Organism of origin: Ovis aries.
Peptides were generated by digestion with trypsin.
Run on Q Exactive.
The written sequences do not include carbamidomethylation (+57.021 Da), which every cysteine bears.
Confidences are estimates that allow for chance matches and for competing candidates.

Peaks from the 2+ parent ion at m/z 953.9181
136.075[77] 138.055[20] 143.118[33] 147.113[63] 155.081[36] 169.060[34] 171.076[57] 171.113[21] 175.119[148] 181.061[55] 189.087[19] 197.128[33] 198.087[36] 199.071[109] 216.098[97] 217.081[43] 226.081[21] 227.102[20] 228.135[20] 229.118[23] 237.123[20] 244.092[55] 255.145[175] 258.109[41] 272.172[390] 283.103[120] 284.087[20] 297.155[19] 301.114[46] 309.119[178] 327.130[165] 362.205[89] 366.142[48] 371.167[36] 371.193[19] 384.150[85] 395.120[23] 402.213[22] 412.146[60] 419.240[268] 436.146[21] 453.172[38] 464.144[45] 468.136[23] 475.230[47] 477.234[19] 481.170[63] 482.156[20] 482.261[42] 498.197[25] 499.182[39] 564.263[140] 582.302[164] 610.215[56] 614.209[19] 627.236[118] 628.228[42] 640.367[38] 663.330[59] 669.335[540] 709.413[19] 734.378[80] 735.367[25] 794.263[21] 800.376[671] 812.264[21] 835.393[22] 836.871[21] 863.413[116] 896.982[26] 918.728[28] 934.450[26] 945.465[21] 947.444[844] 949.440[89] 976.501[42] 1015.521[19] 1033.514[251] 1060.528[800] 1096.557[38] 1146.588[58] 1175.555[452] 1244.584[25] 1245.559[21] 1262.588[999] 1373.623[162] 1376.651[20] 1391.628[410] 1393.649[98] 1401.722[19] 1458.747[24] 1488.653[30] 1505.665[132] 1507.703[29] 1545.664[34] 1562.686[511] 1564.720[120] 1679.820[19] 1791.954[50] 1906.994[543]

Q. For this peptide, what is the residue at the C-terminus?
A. It is arginine (R).

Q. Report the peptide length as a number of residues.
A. 16 residues in total.

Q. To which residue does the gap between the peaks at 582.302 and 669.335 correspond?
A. Peak-to-peak difference 87.033; matches serine (S), residue mass 87.032.

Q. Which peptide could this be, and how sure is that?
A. ESQGNESDLFMSYFPR (very strong, 99%)

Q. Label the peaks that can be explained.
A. 136.075 (Y immonium); 175.119 (y1); 189.087 (a2); 198.087 (SQ-H2O internal); 199.071 (b2-H2O); 216.098 (SQ internal); 217.081 (b2); 226.081 (NE-H2O internal); 229.118 (DL internal); 244.092 (NE internal); 255.145 (y2-NH3); 272.172 (y2); 283.103 (GNE-H2O internal); 301.114 (GNE internal); 327.130 (b3-H2O); 384.150 (b4-H2O); 402.213 (y3-NH3); 419.240 (y3); 498.197 (b5-H2O); 499.182 (b5-NH3); 582.302 (y4); 627.236 (b6-H2O); 669.335 (y5); 800.376 (y6); 836.871 (y14-H2O++); 947.444 (y7); 1060.528 (y8); 1175.555 (y9); 1244.584 (y10-H2O); 1245.559 (y10-NH3); 1262.588 (y10); 1373.623 (y11-H2O); 1391.628 (y11); 1488.653 (y12-NH3); 1505.665 (y12); 1545.664 (y13-NH3); 1562.686 (y13)

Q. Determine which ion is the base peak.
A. Assignment for m/z 1262.588: y10, i.e. the last 10 residues (SDLFMSYFPR), charge 1+.